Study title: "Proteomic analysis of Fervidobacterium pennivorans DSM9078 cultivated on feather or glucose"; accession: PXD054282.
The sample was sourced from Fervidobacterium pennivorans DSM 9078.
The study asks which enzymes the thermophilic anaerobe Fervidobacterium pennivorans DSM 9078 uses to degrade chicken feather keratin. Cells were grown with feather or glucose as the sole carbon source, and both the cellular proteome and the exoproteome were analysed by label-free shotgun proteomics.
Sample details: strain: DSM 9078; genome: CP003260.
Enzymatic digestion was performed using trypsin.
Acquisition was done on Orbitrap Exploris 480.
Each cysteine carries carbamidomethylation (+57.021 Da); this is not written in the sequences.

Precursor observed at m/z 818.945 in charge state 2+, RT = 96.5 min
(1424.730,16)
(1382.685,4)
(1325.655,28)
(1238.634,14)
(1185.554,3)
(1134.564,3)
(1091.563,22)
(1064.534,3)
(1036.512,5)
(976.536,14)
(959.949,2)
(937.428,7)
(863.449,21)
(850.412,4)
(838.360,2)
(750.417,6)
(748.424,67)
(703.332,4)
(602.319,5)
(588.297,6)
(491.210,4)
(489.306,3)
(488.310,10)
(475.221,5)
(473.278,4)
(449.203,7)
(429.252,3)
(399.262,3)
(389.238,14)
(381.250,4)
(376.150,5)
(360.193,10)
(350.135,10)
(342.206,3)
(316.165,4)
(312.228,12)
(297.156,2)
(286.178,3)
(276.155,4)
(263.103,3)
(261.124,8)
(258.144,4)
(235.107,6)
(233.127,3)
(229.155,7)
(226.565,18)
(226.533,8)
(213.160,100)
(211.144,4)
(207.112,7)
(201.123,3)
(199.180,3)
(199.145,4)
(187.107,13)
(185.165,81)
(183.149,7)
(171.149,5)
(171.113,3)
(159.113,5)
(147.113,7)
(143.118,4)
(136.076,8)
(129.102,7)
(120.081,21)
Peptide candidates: {"IVVSFDIDPYVLEK": "very high, 99%"}
Elemental formula: C78H121N15O23
Explained intensity: 82%
Cleavages seen: 11 of 13
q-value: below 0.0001
Protein: 2-oxoacid:ferredoxin oxidoreductase, alpha subunit (Ferpe_0349, H9UAE7)
Location: 209-222
Residues the ladder does not order: I1-V2, P9-Y10
Assigned peaks: 213.160 b2, 185.165 a2, 748.424 y6, 1325.655 y11, 1091.563 y9, 863.449 y7, 120.081 imm. F, 1424.730 y12, 1238.634 y10, 976.536 y8, 389.238 y3, 187.107 internal VS, 312.228 b3, 350.135 internal SFD, 360.193 internal PYV, 488.310 y4, 261.124 internal PY, 136.076 imm. Y, 207.112 internal SF-CO, 129.102 y1-H2O, 147.113 y1, 449.203 internal VSFD, 235.107 internal SF, 602.319 internal PYVLE, 159.113 internal VS-CO, 475.221 internal DPYV, 171.149 internal VV-CO, 376.150 internal DPY, 199.145 internal VV, 491.210 internal FDID, 276.155 y2, 258.144 y2-H2O, 381.250 b4-H2O, 473.278 internal PYVL, 399.262 b4, 286.178 internal VVS, 263.103 internal FD, 233.127 internal PY-CO